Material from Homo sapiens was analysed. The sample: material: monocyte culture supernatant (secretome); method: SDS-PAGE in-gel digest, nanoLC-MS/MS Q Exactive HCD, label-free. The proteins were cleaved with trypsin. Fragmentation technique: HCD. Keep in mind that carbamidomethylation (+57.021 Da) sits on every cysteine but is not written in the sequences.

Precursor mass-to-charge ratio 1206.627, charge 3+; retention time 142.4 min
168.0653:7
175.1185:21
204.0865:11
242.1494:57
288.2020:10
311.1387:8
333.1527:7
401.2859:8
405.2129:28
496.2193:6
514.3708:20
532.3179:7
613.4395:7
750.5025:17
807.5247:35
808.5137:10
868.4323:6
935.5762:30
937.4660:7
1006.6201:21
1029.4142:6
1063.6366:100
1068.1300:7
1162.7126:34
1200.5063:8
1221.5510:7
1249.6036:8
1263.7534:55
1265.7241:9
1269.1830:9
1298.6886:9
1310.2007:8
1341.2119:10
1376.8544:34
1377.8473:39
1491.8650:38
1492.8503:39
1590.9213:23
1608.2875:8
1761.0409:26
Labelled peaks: 175.1185 -> y1, 288.2020 -> y2, 401.2859 -> y3, 514.3708 -> y4, 613.4395 -> y5, 750.5025 -> y6, 807.5247 -> y7, 935.5762 -> y8, 1006.6201 -> y9, 1063.6366 -> y10, 532.3179 -> y10 2+, 1162.7126 -> y11, 1263.7534 -> y12, 1376.8544 -> y13, 1491.8650 -> y14, 1590.9213 -> y15, 1761.0409 -> y17, 1269.1830 -> y24 2+, 1341.2119 -> y26 2+, 242.1494 -> b2, 405.2129 -> b3, 937.4660 -> b8, 1249.6036 -> b12-NH3, 311.1387 -> internal-YF, 333.1527 -> internal-FGQ, 496.2193 -> internal-QYFG, 1377.8473 -> y13 iso1
Candidate: LQYFGQSLSGGQDLTM[+15.9949]DGLVDLTVGAQGHVLLLR, very high, 99%
Mods: oxidation on M16; Chemical formula: C159H257N43O51S; Share of listed intensity explained: 83%; From protein: Integrin alpha-M (ITGAM, P11215); Residues: 580-613; Neutral mass: 3616.859 Da